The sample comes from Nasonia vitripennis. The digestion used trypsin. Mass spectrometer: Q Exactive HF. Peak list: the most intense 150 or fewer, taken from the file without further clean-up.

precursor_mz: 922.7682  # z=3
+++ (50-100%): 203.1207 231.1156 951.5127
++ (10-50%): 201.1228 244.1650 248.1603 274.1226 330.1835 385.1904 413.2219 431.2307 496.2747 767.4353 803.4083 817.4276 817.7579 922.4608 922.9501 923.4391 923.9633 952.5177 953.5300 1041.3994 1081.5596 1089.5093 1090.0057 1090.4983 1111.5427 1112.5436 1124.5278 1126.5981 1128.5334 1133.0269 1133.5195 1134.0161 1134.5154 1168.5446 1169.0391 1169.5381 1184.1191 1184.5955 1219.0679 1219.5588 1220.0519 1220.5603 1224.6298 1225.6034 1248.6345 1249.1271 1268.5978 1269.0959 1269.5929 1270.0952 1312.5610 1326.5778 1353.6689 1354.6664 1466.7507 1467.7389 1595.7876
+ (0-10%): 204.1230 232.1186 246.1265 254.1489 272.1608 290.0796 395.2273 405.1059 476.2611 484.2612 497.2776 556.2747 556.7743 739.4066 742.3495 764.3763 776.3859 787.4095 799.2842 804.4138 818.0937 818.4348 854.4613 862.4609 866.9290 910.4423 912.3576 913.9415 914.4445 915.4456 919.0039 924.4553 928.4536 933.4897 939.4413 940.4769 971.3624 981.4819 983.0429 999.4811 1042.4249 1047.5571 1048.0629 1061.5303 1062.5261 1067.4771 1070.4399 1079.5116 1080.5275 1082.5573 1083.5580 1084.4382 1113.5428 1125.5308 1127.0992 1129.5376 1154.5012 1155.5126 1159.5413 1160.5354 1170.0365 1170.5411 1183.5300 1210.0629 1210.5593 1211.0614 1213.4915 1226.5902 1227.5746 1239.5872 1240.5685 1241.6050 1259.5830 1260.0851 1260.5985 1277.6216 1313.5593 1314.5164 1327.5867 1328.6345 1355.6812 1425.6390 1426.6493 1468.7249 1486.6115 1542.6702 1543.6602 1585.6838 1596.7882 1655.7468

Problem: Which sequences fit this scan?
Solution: MVVTASSEDGGHEIEIC[+57.0215]PSGTITFTK, 99%

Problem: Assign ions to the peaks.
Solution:
int VT: 201.1228
a2: 203.1207
a2 iso1: 204.1230
b2: 231.1156
b2 iso1: 232.1186
int IC[+57.0215]-28: 246.1265
y2: 248.1603
int VTA-18: 254.1489
int VTA: 272.1608
int IC[+57.0215]: 274.1226
b3: 330.1835
y3: 395.2273
b4-18: 413.2219
b4: 431.2307
y9^2+: 476.2611
b5-18: 484.2612
y4: 496.2747
y4 iso1: 497.2776
y10^2+: 556.2747
y10^2+ iso1: 556.7743
y7: 767.4353
y8: 854.4613
y15^2+: 866.9290
y9: 951.5127
y9 iso1: 952.5177
y20^2+: 1089.5093
y20^2+ iso1: 1090.0057
y20^2+ iso2: 1090.4983
y10: 1111.5427
y10 iso1: 1112.5436
y10 iso2: 1113.5428
y21^2+: 1133.0269
y21^2+ iso1: 1133.5195
y21^2+ iso2: 1134.0161
y21^2+ iso3: 1134.5154
y22-18^2+: 1159.5413
y22^2+: 1168.5446
y22^2+ iso1: 1169.0391
y22^2+ iso2: 1169.5381
y22^2+ iso3: 1170.0365
y23-18^2+: 1210.0629
y23-18^2+ iso1: 1210.5593
y23-18^2+ iso2: 1211.0614
y23^2+: 1219.0679
y23^2+ iso1: 1219.5588
y23^2+ iso2: 1220.0519
y23^2+ iso3: 1220.5603
y11: 1224.6298
y24-18^2+: 1259.5830
y24-18^2+ iso1: 1260.0851
y24^2+: 1268.5978
y24^2+ iso1: 1269.0959
y24^2+ iso2: 1269.5929
y24^2+ iso3: 1270.0952
y12: 1353.6689
y12 iso1: 1354.6664
y12 iso2: 1355.6812
y13: 1466.7507
b15: 1542.6702
y14: 1595.7876
y14 iso1: 1596.7882
b16: 1655.7468

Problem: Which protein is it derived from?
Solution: Microtubule-associated protein futsch (A0A7M7HGD8), residues 2101 to 2126 (not unique: other genes encoding it, 1).

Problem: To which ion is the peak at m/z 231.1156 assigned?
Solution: m/z 231.1156, ion b2, the first 2 residues (MV), charge 1+.

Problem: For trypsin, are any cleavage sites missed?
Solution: None present.